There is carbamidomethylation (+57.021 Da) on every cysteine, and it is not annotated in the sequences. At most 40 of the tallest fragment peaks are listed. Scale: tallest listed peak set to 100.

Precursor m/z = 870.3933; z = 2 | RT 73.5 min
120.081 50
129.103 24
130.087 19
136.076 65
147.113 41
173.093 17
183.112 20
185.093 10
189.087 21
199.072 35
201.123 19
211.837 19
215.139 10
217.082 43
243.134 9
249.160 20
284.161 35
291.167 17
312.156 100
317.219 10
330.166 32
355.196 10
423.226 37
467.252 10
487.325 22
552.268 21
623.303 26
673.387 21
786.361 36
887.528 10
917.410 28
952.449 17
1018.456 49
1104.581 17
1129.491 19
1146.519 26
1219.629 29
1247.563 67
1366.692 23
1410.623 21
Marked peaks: 147.11: y1 +K, 423.23: y3 +FE, 552.27: y4 +E, 623.30: y5 +A, 786.36: y6 +Y, 917.41: y7 +M, 1018.46: y8 +T, 1146.52: y9 +Q, 1247.56: y10 +T, 1410.62: y11 +Y, 217.08: b2 +DT, 330.17: b3 +L, 129.10: y1-H2O, 130.09: y1-NH3, 1129.49: y9-NH3, 199.07: b2-H2O, 312.16: b3-H2O, 189.09: a2, 215.14: internal TL, 120.08: imm. F, 136.08: imm. Y
Putative peptide: DTLYTQTMYAEFEK
Assignment confidence: confident, 99%
Elemental formula: C78H114N16O27S | Theoretical neutral mass: 1738.7760 Da | Precursor error: -2.3 ppm | Backbone bonds with an ion: 11 of 13 | Order taken from the database: D1-T2, F12-E13

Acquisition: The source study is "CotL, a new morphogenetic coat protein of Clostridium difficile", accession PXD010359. Organism(s): Clostridioides difficile 630. Sample conditions: strain: 630; material: spores; extract: total spore proteins, urea 8 M. Protein digestion was performed with trypsin. Instrument = Q Exactive HF; fragmentation = HCD.